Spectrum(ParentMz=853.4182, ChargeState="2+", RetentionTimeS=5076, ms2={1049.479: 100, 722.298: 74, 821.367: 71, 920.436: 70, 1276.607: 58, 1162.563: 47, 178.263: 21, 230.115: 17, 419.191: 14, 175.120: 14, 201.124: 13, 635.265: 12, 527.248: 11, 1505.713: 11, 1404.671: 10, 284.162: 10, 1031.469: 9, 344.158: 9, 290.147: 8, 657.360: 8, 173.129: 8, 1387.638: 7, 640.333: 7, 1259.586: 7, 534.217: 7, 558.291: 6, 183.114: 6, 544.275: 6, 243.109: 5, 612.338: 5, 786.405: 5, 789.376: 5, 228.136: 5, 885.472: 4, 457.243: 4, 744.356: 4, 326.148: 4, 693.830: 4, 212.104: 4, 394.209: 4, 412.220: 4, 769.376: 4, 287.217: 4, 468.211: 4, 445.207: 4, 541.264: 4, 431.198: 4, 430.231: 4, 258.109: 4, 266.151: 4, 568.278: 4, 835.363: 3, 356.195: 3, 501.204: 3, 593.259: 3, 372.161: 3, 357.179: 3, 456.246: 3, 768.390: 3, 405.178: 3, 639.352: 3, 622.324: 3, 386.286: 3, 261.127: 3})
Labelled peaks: y1 +R 175.120, y2 +D 290.147, y3 +E 419.191, y4 +D 534.217, y5 +T 635.265, y6 +S 722.298, y7 +V 821.367, y8 +V 920.436, y9 +E 1049.479, y10 +L 1162.563, y11 +N 1276.607, y12 +Q 1404.671, y13 +T 1505.713, b2 +VT 201.124, b4 +TQ 430.231, b5 +N 544.275, b6 +L 657.360, b7 +E 786.405, b8 +V 885.472, y9-18 1031.469, y11-17 1259.586, y12-17 1387.638, y12-18^2 693.830, y13-18^2 744.356, b2-18 183.114, b3-18 284.162, b4-18 412.220, b5-17 527.248, b6-18 639.352, b6-17 640.333, b7-18 768.390, b7-17 769.376, a2 173.129, int. TQ-18 212.104, int. NL 228.136, int. TQ 230.115, int. QN 243.109, int. TQN-18 326.148, int. TQN 344.158, int. QNL 356.195, int. NLE 357.179, int. TTQN 445.207, int. NLEV 456.246, int. TQNL 457.243
Possible identities:
* VTTQNLEVVSTDEDR [near certain]
Modifications: none | Calculated mass: 1704.8166 Da | Backbone bonds with an ion: 13 of 14 | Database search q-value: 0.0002 | From protein: Large ribosomal subunit protein uL3 (rplC, Q2K9L6) | Position in protein: 171-185 | Observed mass: 1704.822 Da

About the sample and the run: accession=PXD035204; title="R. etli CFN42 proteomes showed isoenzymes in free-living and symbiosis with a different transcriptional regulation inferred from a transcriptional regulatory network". The sample under study is from Rhizobium etli CFN 42. Experimental condition: strain: CFN42; material: bacteroids from root nodules; setting: symbiosis with Phaseolus vulgaris; time: 18 days post-inoculation. The enzyme used for digestion was trypsin. Precursors were fragmented using HCD; instrument: LTQ.